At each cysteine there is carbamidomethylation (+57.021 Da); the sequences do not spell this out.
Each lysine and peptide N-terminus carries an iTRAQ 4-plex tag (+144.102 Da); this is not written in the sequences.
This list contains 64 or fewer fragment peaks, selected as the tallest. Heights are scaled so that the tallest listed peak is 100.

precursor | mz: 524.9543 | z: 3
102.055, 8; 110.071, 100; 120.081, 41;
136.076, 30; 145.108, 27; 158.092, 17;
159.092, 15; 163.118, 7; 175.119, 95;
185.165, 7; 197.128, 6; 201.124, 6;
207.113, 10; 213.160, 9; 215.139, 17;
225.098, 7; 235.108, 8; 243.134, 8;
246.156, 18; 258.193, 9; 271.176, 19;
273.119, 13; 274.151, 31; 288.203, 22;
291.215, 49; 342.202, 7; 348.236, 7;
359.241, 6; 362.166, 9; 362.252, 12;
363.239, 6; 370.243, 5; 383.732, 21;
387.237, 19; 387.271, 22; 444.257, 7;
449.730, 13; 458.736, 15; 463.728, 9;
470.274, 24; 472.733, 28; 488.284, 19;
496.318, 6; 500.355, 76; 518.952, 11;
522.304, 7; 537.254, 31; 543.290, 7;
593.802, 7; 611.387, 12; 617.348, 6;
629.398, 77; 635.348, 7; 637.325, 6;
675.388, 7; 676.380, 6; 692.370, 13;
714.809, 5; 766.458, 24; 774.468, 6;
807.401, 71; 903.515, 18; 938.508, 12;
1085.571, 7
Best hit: ELTFGDHELVIR
Estimated confidence: confident, 99%
Chemical formula: C68[13C]3H113N18[15N]O21; Theoretical neutral mass: 1571.8429 Da; Bonds covered: 11 of 11; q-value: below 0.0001; Source protein: Sodium/hydrogen exchanger 6 (Slc9a6, A1L3P4); Taxon: Mus musculus; Precursor neutral mass: 1571.841 Da; Residues whose order the peaks leave open: none
Fragment assignments:
immonium H: 110.071
y1: 175.119
y5: 629.398
y4: 500.355
b6: 807.401
immonium F: 120.081
b1: 274.151
b8^2: 537.254
b7^2: 472.733
tag ion: 145.108
y6: 766.458
b3-18: 470.274
y3: 387.271
y2: 288.203
y6^2: 383.732
b2: 387.237
b3: 488.284
y2-17: 271.176
a1: 246.156
y1-17: 158.092
LT internal: 215.139
b5: 692.370
y8: 938.508
y5-18: 611.387
p-18^3: 518.952
b7-18^2: 463.728
LV internal: 213.160
EL internal: 243.134
immonium E: 102.055
LV-28 internal: 185.165
b9^2: 593.802
b4: 635.348
y9: 1085.571
y9^2: 543.290
ELV internal: 342.202
LT-18 internal: 197.128
a2: 359.241
y3-17: 370.243

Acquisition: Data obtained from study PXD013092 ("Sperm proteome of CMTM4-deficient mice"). Sample origin: Mus musculus. The sample: material: sperm; itraq mix: Cmtm4 knockout and wild type. The protease used was trypsin. The measurements were made on Q Exactive.